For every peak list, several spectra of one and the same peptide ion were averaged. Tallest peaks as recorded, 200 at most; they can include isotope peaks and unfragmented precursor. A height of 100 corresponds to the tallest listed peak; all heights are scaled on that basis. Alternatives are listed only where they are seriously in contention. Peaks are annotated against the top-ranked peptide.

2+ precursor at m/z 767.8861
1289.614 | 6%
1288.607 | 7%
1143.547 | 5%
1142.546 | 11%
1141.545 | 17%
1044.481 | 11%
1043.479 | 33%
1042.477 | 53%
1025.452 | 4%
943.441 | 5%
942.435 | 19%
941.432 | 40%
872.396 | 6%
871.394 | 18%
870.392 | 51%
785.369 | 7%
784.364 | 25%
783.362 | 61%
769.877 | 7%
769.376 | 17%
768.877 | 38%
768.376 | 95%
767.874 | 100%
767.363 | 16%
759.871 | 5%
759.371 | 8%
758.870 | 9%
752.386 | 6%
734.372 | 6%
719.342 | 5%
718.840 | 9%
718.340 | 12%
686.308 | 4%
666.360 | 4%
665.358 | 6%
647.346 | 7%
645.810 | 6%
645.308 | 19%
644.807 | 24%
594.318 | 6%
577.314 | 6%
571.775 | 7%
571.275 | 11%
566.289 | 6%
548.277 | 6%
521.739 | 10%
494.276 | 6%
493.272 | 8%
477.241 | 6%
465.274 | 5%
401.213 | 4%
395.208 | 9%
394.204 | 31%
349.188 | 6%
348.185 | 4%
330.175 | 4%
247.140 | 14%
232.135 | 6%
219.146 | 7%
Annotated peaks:
a(2)+ 219.146
y(2)+ 232.135
b(2)+ 247.140
int(FVT-H2O) 330.175
int(FVT) 348.185
b(3)+ 394.204
b(3)+ isotope 395.208
a(4)+ 465.274
b(4)+ 493.272
b(4)+ isotope 494.276
y(10)++ 521.739
y(11)++ 571.275
y(11)++ isotope 571.775
b(5)+ 594.318
y(12)++ 644.807
y(12)++ isotope 645.308
y(12)++ 2nd isotope 645.810
b(6)-H2O+ 647.346
b(6)+ 665.358
b(6)+ isotope 666.360
y(6)+ 686.308
y(13)++ 718.340
y(13)++ isotope 718.840
y(13)++ 2nd isotope 719.342
b(7)-H2O+ 734.372
b(7)+ 752.386
precursor-H2O++ 758.870
precursor-H2O++ isotope 759.371
precursor-H2O++ 2nd isotope 759.871
precursor++ 767.874
precursor++ isotope 768.376
precursor++ 2nd isotope 768.877
precursor++ 3rd isotope 769.376
y(7)+ 783.362
y(7)+ isotope 784.364
y(7)+ 2nd isotope 785.369
y(8)+ 870.392
y(8)+ isotope 871.394
y(8)+ 2nd isotope 872.396
y(9)+ 941.432
y(9)+ isotope 942.435
y(9)+ 2nd isotope 943.441
y(10)-NH3+ 1025.452
y(10)+ 1042.477
y(10)+ isotope 1043.479
y(10)+ 2nd isotope 1044.481
y(11)+ 1141.545
y(11)+ isotope 1142.546
y(11)+ 2nd isotope 1143.547
y(12)+ 1288.607
y(12)+ isotope 1289.614
Best candidate: VFFVTASPTHTDGR (confident)
Mods: none
Monoisotopic mass: 1533.7576 Da
Bonds covered: 9 of 13
Order not shown by the fragments: T9-D12, G13-R14

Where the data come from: The sample derives from Zea mays. How were the ions fragmented? By CID.